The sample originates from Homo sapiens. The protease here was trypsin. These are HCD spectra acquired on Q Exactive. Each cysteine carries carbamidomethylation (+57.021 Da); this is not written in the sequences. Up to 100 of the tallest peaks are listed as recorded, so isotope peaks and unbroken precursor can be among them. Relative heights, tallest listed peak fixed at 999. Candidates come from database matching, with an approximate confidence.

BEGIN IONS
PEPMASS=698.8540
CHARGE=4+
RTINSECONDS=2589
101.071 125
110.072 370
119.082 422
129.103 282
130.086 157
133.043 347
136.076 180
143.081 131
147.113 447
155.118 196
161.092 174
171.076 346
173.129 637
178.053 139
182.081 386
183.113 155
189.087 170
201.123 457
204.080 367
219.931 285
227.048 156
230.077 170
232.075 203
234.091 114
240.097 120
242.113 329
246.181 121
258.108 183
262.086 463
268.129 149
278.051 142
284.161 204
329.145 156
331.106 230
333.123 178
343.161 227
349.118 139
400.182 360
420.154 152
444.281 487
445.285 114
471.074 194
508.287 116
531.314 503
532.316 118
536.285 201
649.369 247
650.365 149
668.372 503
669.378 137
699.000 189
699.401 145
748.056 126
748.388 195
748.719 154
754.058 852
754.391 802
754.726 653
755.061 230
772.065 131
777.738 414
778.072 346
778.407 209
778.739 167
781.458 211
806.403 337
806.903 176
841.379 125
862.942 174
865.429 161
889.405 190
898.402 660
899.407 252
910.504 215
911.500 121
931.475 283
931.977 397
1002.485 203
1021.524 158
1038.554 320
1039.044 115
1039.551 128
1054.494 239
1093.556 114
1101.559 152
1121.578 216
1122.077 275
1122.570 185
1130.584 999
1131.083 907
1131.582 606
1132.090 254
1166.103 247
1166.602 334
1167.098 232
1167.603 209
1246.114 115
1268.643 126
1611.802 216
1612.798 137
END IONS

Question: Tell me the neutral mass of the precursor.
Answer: Taking the proton mass 1.00728 off the m/z and then multiplying by 4 gives 2791.387 Da.

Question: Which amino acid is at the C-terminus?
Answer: Residue: lysine (K).

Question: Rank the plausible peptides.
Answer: ISTCAPSTLHITQNTEQELHSPTVK
Confidence in the match: 99%
Other contenders: none in contention

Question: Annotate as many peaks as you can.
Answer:
101.07 immonium Q
110.07 immonium H
129.10 y1-H2O
130.09 y1-NH3
133.04 immonium C(cam)
147.11 y1
161.09 internal ST-CO
171.08 internal ST-H2O
173.13 a2
183.11 b2-H2O
189.09 internal ST
201.12 b2
204.08 internal CA-CO
232.08 internal CA
234.09 internal TC-CO
240.10 internal EQ-H2O
246.18 y2
258.11 internal EQ
262.09 internal TC
284.16 b3-H2O
331.11 internal STC-H2O
333.12 internal TCA
349.12 internal STC
420.15 internal STCA
444.28 y4
445.29 y4 iso1
531.31 y5
532.32 y5 iso1
536.29 internal PSTLH
649.37 internal PSTLHI
668.37 y6
669.38 y6 iso1
754.06 y20³⁺
754.39 y20³⁺ iso1
754.73 y20³⁺ iso2
755.06 y20³⁺ iso3
777.74 y21³⁺
778.07 y21³⁺ iso1
778.41 y21³⁺ iso2
778.74 y21³⁺ iso3
781.46 y7
806.40 y14²⁺
806.90 y14²⁺ iso1
862.94 y15²⁺
910.50 y8
911.50 y8 iso1
931.48 y16²⁺
931.98 y16²⁺ iso1
1021.52 y9-NH3
1038.55 y9
1039.55 y9 iso1
1054.49 b19-NH3²⁺
1121.58 y20-H2O²⁺
1122.08 y20-H2O²⁺ iso1
1122.57 y20-H2O²⁺ iso2
1130.58 y20²⁺
1131.08 y20²⁺ iso1
1131.58 y20²⁺ iso2
1132.09 y20²⁺ iso3
1166.10 y21²⁺
1166.60 y21²⁺ iso1
1167.10 y21²⁺ iso2
1167.60 y21²⁺ iso3
1246.11 y22²⁺
1268.64 y11
1611.80 y14
1612.80 y14 iso1

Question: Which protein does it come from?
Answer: Protein POF1B (POF1B, Q8WVV4), residues 103 to 127.